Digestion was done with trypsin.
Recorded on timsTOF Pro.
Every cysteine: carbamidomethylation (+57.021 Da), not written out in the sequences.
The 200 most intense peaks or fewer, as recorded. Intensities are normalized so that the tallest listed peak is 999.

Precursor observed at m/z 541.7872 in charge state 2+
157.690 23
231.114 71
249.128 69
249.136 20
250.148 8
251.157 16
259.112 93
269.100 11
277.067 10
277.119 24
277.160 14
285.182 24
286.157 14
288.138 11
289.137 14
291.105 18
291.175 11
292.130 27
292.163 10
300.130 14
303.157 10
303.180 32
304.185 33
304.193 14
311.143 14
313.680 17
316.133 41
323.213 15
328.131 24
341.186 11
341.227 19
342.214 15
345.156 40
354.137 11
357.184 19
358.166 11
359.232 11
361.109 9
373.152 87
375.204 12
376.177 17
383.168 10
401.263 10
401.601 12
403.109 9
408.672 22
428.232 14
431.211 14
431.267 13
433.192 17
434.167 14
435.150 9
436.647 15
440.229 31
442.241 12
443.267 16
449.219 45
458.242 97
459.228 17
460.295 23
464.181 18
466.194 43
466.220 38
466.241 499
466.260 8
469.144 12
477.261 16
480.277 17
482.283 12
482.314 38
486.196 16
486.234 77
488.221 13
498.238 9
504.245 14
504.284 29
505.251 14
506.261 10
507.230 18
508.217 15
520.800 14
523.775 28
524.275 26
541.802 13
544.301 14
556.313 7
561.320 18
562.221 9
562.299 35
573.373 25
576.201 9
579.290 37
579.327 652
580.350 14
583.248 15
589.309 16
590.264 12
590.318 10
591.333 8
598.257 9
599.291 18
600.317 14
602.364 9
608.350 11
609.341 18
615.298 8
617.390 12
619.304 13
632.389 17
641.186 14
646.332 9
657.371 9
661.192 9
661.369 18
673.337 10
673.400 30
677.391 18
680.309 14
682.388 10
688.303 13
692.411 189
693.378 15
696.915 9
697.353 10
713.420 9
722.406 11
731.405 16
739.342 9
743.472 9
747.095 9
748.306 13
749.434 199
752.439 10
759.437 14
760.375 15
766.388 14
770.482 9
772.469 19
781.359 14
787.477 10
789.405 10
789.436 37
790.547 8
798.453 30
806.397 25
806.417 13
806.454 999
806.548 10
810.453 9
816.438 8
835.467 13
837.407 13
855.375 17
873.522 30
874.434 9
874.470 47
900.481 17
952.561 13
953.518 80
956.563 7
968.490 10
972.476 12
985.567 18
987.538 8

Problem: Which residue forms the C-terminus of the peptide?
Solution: The residue is arginine (R).

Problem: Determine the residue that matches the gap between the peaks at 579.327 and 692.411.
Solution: It works out to 113.084, which fits leucine or isoleucine (L/I) (residue mass 113.084).

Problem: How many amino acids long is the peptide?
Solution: 9 amino acid residues.

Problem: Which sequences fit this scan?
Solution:
#1 EFGGLIYQR (99%)

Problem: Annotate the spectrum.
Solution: 249.128 a2+; 259.112 b2-H2O+; 277.119 b2+; 292.130 YQ internal; 303.180 y2+; 316.133 b3-H2O+; 373.152 b4-H2O+; 375.204 FGGL internal; 449.219 y3-NH3+; 466.241 y3+; 477.261 y8++; 486.234 b5-H2O+; 504.245 b5+; 562.299 y4-NH3+; 579.327 y4+; 692.411 y5+; 749.434 y6+; 789.436 y7-NH3+; 806.454 y7+; 953.518 y8+

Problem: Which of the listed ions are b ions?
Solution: b2 and b5.

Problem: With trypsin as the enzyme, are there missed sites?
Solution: No site was missed.

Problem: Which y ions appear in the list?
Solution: y2, y3, y4, y5, y6, y7 and y8.